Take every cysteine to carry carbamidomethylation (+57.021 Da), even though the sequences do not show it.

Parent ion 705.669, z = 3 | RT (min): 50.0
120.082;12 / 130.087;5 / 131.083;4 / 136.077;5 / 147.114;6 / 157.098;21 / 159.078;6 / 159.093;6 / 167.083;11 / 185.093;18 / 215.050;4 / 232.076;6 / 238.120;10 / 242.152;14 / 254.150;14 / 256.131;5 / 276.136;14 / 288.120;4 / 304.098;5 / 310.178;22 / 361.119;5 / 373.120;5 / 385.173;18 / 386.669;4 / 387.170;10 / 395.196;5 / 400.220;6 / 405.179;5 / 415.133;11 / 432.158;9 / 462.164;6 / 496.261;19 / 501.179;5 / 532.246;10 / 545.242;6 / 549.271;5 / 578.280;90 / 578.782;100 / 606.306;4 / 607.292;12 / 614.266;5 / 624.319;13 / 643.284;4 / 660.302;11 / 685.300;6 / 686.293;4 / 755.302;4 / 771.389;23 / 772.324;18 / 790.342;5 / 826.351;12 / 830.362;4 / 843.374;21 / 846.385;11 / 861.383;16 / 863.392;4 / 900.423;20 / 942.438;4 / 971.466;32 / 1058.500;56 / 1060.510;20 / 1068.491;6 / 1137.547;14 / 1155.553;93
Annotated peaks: y9(2+)+i 578.782, y9 1155.553, y9(2+) 578.280, y8 1058.500, y7 971.466, y5 771.389, y2 310.178, b8-18 843.374, int(PS-28) 157.098, y6 900.423, y3 496.261, int(PSAE) 385.173, b7-18 772.324, int(PS) 185.093, b8 861.383, int(FQ) 276.136, int(LQ) 242.152, y9-18 1137.547, y4 624.319, immonium F 120.082, y4-17 607.292, int(PS-18) 167.083, int(PSAEFQ) 660.302, int(PSA-18) 238.120, int(PSAEF) 532.246, int(EFQ-18) 387.170, y1 147.114, immonium W 159.093, b6-18 685.300, int(AS) 159.078, immonium Y 136.077, int(CEA) 361.119, y1-17 130.087, int(PSA) 256.131, b5-18 614.266, int(EFQ) 405.179, b7 790.342, b9-18 942.438, y4-18 606.306, int(EAS) 288.120, int(AS-28) 131.083, b6-17 686.293
Hits: {"TLQCEASAVPSAEFQWYK": 0.99}
Modified residues: only the fixed ones; Formula: C95H139N23O30S; Theoretical neutral mass: 2113.9779 Da; Share of listed intensity explained: 84%; Organism: Homo sapiens; Neutral mass: 2113.985 Da; Stretches of unproven order: T1-S7

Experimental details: Origin (species): Homo sapiens. Fragmentation mode: HCD.